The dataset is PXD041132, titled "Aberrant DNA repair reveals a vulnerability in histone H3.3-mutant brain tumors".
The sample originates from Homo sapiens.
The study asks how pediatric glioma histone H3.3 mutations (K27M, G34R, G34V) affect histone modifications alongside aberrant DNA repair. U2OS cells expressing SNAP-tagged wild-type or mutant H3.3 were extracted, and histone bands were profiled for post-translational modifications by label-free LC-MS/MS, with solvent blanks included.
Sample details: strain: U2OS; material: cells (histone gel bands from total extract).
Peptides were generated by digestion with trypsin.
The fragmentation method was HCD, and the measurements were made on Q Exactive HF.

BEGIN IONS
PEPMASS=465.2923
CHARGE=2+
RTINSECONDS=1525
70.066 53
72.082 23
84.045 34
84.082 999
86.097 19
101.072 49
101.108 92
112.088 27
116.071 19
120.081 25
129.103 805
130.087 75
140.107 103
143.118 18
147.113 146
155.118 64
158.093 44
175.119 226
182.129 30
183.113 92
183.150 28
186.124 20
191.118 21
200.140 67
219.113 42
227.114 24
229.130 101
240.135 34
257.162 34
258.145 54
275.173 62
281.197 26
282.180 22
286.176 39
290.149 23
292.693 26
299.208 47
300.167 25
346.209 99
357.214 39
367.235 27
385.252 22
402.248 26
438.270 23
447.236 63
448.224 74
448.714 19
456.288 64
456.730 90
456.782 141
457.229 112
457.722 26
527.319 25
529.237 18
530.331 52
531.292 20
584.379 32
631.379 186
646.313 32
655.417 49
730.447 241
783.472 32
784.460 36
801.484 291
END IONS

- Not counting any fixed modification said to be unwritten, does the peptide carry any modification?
  Yes. To be listed: propionylation on K5.

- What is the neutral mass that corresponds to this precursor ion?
  It comes to 928.570 Da, via (m/z − 1.00728) × 2.

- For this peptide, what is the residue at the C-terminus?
  Lysine (K).

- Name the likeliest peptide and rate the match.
  KAVTK[Propionyl]AQK
Chance of being right: 0.90

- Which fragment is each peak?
  imm(V): 72.082
imm(Q-NH3): 84.045
imm(K-NH3): 84.082
imm(Q): 101.072
a1: 101.108
y1-H2O: 129.103
y1-NH3: 130.087
y1: 147.113
b2-H2O: 182.129
b2-NH3: 183.113
b2: 200.140
y2-H2O: 257.162
y2-NH3: 258.145
y2: 275.173
b3-H2O: 281.197
b3-NH3: 282.180
b5++: 292.693
b3: 299.208
y3: 346.209
y6-NH3++: 357.214
precursor-H2O++: 456.288
precursor-NH3++: 456.782
y4: 530.331
b5: 584.379
y5: 631.379
b6: 655.417
y6: 730.447
b7: 783.472
y7-NH3: 784.460
y7: 801.484

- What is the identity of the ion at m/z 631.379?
  The peak at m/z 631.379 is assigned to y5, which represents the last 5 residues (TKAQK), charge 1+.

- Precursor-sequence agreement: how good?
  The theoretical m/z is 465.2926, which gives an error of -0.6 ppm.